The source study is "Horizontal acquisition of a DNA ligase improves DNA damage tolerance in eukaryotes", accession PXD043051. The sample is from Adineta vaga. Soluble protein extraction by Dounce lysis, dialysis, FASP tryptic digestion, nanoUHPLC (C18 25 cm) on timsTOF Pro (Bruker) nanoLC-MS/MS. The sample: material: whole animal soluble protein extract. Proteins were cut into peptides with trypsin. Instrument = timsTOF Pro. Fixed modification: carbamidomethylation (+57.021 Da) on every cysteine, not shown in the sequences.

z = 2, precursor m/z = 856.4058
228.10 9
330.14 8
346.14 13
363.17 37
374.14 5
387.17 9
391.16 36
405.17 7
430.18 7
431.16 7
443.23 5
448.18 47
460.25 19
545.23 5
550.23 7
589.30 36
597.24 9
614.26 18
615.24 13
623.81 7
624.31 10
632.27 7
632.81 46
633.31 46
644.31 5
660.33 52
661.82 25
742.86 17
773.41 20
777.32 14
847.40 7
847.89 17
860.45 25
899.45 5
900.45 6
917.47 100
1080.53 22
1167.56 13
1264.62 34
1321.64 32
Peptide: (ac)-ANYGPSYGSLAENQAK, 0.99
Chemical formula: C74H110N20O27 | Theoretical neutral mass: 1710.7849 Da | Cleavages seen: 11 of 15 | Neutral mass: 1710.797 Da
Matched peaks:
228.10 b_2
363.17 a_3
374.14 b_3-NH3
391.16 b_3
430.18 b_4-H2O
431.16 b_4-NH3
443.23 y_4-NH3
448.18 b_4
460.25 y_4
545.23 b_5
589.30 y_5
614.26 b_6-H2O
615.24 b_6-NH3
623.81 y_12-H2O²⁺
624.31 y_12-H2O²⁺ 13C
632.27 b_6
632.81 y_12²⁺
633.31 y_12²⁺ 13C
660.33 y_6
742.86 y_14²⁺
773.41 y_7
777.32 b_7-H2O
847.40 prec-H2O²⁺
847.89 prec-NH3²⁺
860.45 y_8
899.45 y_9-H2O
900.45 y_9-NH3
917.47 y_9
1080.53 y_10
1167.56 y_11
1264.62 y_12
1321.64 y_13